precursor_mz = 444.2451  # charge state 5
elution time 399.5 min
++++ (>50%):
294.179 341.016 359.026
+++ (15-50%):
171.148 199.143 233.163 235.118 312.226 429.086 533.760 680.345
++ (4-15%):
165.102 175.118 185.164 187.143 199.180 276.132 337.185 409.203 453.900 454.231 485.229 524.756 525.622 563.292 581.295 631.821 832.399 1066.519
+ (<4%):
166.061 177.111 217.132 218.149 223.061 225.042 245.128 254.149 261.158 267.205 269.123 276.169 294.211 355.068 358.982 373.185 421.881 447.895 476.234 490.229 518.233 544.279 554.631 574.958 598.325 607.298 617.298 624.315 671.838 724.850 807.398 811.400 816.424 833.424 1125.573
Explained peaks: a2 = 171.148; b2 = 199.143; y2-H2O = 276.169; y2 = 294.179; b3-H2O = 294.211; b3 = 312.226; y3 = 409.203; y12+++ = 453.900; y12+++ iso1 = 454.231; int. PPAHD = 518.233; y15+++ = 544.279; y10++ = 563.292; y5 = 617.298; y11++ = 631.821; y12-NH3++ = 671.838; y12++ = 680.345; y15-NH3++ = 807.398; y7 = 811.400; y10 = 1125.573
Best candidate: VVIFQGTIPHSARPPAHDFK [confident]
Molecular formula: C103H157N29O26; Theoretical neutral mass: 2216.1855 Da; Mass error: +1.6 ppm; Backbone bonds with an ion: 10 of 19; Measured neutral mass: 2216.189 Da; Order not shown by the fragments: F4-Q5, G6-I8, S11-R13, A16-H17, F19-K20

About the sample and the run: Organism of origin: Trichoplax sp. H2. Proteolytic enzyme: trypsin. Instrument: Q Exactive (fragmentation by HCD).